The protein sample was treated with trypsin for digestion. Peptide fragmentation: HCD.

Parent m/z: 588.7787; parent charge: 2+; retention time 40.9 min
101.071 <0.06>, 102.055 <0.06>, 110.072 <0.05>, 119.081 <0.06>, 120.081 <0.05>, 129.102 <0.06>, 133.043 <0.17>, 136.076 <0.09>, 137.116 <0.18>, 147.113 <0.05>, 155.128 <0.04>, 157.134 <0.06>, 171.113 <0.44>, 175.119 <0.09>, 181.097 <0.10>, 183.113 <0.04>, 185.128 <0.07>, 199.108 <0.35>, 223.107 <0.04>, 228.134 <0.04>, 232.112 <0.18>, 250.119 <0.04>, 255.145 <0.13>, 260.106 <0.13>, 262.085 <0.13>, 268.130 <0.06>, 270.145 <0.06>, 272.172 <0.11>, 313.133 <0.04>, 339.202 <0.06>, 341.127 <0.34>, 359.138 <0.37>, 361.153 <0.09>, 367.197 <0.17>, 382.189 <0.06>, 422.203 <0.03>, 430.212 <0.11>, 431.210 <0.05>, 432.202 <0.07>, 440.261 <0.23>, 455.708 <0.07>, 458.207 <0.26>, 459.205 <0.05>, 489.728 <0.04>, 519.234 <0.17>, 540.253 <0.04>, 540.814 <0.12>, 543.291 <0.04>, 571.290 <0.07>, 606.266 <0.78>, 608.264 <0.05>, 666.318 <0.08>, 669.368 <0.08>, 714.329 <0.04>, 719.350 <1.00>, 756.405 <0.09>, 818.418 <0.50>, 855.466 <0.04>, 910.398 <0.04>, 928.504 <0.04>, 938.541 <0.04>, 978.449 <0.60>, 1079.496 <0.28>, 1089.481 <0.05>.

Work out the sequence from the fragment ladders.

A neutral mass of 1175.543 Da follows from the precursor at m/z 588.7787 with charge 2+.

y series | from C-terminus | start H2O + H+ (19.018):
y1 175.119: +156.101 = R
y2 272.172: +97.053 = P
y3 432.202: +160.030 = C(+57.02)
y4 519.234: +87.032 = S
y5 606.266: +87.032 = S
y6 719.350: +113.084 = L/I
y7 818.418: +99.068 = V
y8 978.449: +160.031 = C(+57.02)
y9 1079.496: +101.047 = T
From: last y ion; to: whole peptide (MH+); difference: 97.05 = P

Series: b; read from: N-terminus; start: a proton (1.007):
b2 199.108: +198.101 = tentatively P + T, order unknown
b3 359.138: +160.030 = C(+57.02)
b4 458.207: +99.069 = V
b5 571.290: +113.083 = L/I

Peptide matched to the spectrum: PTC[+57.0215]VISSC[+57.0215]PR, computed mass 1175.543 Da. The masses do not tell L from I, so that choice is not read from the ladders.

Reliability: 0.99
Peak identities:
- y1+, 175.119
- y2+, 272.172
- y3+, 432.202
- y4+, 519.234
- y5+, 606.266
- y6+, 719.350
- y7+, 818.418
- y8+, 978.449
- y8++, 489.728
- y9+, 1079.496
- y9++, 540.253
- b2+, 199.108
- b3+, 359.138
- b4+, 458.207
- b5+, 571.290
- y2-NH3+, 255.145
- b2-H2O+, 181.097
- b3-H2O+, 341.127
- a2+, 171.113
- a4+, 430.212
- C[+57.0215]V-CO internal, 232.112
- C[+57.0215]V internal, 260.106
- TC[+57.0215] internal, 262.085
- TC[+57.0215]V internal, 361.153
- Imm-C(cam), 133.043